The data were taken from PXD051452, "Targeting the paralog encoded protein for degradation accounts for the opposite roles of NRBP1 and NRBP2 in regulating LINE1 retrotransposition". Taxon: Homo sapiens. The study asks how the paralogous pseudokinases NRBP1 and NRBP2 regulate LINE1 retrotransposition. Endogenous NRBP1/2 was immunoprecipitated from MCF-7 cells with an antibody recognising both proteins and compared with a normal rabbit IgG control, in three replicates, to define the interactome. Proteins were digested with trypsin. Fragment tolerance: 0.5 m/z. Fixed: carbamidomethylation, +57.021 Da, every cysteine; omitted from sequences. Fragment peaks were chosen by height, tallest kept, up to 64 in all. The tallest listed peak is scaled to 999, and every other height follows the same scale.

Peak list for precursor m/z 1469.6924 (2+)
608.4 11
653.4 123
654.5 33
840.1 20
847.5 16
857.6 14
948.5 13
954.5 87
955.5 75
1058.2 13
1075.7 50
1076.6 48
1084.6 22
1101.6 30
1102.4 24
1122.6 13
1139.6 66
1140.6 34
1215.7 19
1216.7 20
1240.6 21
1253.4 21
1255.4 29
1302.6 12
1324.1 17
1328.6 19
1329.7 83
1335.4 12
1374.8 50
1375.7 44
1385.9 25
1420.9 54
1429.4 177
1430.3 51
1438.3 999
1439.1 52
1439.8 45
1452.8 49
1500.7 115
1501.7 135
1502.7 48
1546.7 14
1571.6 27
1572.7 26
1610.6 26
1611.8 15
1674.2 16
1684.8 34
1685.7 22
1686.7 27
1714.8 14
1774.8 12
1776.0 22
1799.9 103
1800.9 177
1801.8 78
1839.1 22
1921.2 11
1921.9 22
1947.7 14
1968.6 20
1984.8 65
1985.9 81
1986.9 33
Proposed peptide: (+26.02)-RLLEDGEDFNLGDALDSSNSM(+15.99)QTIQK, outside chance, 25%; none of these, favoured, 75%
Precursor neutral mass: 2937.370 Da
Explained peaks:
- b5, 653.4
- b5 M+1, 654.5
- b8, 954.5
- b9-NH3, 1084.6
- b9, 1101.6
- b9 M+1, 1102.4
- y10, 1139.6
- y10 M+1, 1140.6
- b13, 1500.7
- b13 M+1, 1501.7
- y15, 1610.6
- y15 M+1, 1611.8
- b15, 1684.8
- b15 M+1, 1685.7
- b16, 1799.9
- y18, 1984.8
- y18 M+1, 1985.9